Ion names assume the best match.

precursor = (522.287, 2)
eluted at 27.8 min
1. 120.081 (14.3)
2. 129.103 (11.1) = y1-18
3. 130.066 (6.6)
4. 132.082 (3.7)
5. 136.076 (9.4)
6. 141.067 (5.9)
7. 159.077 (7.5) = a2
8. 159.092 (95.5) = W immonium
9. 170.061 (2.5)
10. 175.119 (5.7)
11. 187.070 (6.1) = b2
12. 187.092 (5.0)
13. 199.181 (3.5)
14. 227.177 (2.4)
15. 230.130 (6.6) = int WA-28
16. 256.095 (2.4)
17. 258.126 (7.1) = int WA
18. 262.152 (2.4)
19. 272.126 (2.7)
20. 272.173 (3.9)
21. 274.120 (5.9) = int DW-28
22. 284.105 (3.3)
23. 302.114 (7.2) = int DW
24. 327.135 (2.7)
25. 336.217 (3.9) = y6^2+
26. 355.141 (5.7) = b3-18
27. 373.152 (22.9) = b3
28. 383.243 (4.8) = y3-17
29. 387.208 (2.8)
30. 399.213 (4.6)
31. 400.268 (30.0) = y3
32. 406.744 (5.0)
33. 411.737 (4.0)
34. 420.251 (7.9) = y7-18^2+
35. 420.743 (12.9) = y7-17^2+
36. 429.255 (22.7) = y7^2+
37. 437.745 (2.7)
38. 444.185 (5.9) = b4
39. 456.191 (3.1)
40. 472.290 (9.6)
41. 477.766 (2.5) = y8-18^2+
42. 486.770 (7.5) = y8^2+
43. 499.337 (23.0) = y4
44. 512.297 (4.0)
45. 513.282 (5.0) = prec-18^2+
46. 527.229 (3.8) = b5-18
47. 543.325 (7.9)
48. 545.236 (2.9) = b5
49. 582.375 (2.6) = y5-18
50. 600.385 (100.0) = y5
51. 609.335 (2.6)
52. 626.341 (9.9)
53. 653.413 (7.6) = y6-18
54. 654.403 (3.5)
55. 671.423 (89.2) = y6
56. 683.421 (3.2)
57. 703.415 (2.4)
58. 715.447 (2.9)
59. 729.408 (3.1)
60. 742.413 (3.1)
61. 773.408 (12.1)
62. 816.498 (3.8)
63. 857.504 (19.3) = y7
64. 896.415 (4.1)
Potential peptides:
  ADWATVPRK (99%)
PTMs: none; Calculated mass: 1042.5560 Da; Explained intensity: 76%; Cleavages seen: 6 of 8; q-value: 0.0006; Protein match: Probable transaldolase (tal, A0A1M6KCQ2); Residues: 207-215; Observed mass: 1042.559 Da; Termini: one end was not made by the enzyme; Stretches of unproven order: P7-K9

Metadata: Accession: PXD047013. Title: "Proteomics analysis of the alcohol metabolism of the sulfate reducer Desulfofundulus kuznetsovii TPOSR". Sample organism: Desulfofundulus sp. TPOSR. Conditions of this sample: strain: TPOSR (DSM 110707); genome: GCF_011393055.1; material: cells; treatment: lactate (20 mM) as electron donor; time: mid-exponential phase. Peptides were generated by digestion with trypsin. MS/MS on Orbitrap Exploris 480, fragmentation by HCD.